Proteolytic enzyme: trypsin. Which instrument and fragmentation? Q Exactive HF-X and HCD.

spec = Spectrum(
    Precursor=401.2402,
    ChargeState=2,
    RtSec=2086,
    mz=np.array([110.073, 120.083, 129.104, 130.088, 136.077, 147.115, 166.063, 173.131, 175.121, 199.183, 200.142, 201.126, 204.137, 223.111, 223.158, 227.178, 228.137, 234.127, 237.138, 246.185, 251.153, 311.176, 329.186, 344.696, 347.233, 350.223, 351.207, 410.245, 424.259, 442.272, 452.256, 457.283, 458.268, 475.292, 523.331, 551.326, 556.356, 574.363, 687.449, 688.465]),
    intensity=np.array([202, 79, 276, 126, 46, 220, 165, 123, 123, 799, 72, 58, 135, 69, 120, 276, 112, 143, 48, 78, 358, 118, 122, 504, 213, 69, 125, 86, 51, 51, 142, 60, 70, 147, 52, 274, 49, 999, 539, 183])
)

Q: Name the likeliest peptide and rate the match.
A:
* LHVTFGK - 99%

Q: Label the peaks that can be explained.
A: 110.07 H immonium; 120.08 F immonium; 129.10 y1-H2O; 130.09 y1-NH3; 147.12 y1; 204.14 y2; 223.16 a2; 251.15 b2; 344.70 y6(2+); 350.22 b3; 351.21 y3; 452.26 y4; 551.33 y5